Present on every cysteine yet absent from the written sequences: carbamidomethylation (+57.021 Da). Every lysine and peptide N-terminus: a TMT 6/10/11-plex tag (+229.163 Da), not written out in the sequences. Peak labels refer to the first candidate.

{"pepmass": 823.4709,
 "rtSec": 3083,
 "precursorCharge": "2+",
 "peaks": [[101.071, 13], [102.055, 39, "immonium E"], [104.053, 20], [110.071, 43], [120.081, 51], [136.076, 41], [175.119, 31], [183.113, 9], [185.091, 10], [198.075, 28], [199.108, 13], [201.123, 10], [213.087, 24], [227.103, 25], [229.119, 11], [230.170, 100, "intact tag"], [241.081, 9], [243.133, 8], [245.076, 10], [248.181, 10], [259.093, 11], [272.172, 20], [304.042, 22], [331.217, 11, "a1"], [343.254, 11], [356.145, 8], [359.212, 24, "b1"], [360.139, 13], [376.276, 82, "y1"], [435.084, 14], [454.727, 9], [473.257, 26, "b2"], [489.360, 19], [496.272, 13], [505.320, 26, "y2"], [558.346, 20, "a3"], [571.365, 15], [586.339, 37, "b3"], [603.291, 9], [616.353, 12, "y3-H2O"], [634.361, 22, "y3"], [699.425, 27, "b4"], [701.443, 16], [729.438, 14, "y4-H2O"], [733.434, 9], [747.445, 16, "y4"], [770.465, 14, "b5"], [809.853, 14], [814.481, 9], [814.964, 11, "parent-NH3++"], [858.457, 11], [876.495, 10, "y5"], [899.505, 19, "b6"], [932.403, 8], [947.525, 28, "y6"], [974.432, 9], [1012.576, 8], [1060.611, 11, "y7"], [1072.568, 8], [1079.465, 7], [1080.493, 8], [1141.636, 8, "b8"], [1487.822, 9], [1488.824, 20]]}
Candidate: ENLIAELEEK
Reliability: 90%
Lower-ranked matches: nothing close
Modified residues: only the fixed ones; Formula: C67[13C]8H126N14[15N]2O24; Error: -4.1 ppm; Cleavages seen: 9 of 9; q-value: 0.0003; Precursor neutral mass: 1644.927 Da

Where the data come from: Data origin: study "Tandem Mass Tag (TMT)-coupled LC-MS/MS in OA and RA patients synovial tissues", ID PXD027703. Sample organism: Homo sapiens. Digested with trypsin. The spectra come from Q Exactive, and fragmentation was by HCD.